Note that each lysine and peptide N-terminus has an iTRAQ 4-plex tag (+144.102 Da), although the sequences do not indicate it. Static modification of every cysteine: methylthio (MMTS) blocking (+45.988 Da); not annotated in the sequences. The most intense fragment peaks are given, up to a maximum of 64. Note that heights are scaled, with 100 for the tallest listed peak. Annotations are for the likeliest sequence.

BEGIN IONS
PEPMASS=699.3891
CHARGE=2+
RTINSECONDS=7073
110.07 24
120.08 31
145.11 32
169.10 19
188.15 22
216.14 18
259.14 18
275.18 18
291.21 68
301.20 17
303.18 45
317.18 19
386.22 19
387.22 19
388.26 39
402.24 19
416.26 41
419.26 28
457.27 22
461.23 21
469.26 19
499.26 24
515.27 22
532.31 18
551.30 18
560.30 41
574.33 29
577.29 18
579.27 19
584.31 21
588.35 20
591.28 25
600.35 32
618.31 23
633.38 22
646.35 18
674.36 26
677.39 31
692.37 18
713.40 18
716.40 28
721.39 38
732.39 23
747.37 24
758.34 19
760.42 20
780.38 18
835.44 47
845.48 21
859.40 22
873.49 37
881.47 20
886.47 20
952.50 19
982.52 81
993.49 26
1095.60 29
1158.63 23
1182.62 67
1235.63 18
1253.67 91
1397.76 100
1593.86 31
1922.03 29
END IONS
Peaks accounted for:
  574.33 y6
  721.39 y7
  835.44 y8
  982.52 y9
  1095.60 y10
  1182.62 y11
  303.18 b2
  416.26 b3
  881.47 b7
  952.50 b8
  188.15 a1
  388.26 a3
  120.08 Imm-F
  145.11 intact tag
Leading candidate: ASIFNFGAAISR, probability 0.99
Modifications: only the fixed ones | Molecular formula: C61[13C]3H100N17[15N]O17 | Mass error: +3.7 ppm | Share of listed intensity explained: 29% | Bonds covered: 8 of 11 | Precursor neutral mass: 1396.764 Da | Residues the ladder does not order: A9-R12

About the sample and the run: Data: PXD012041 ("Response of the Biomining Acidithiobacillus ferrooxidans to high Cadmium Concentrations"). The sample under study is from Acidithiobacillus ferrooxidans ATCC 53993. Experimental condition: strain: ATCC 53993; material: cells; itraq mix: control (114), adapted to 100 mM CdSO4 (115), 60 min shock in 75 mM CdSO4 (116). The protease used was trypsin. MS/MS acquired on TripleTOF 5600.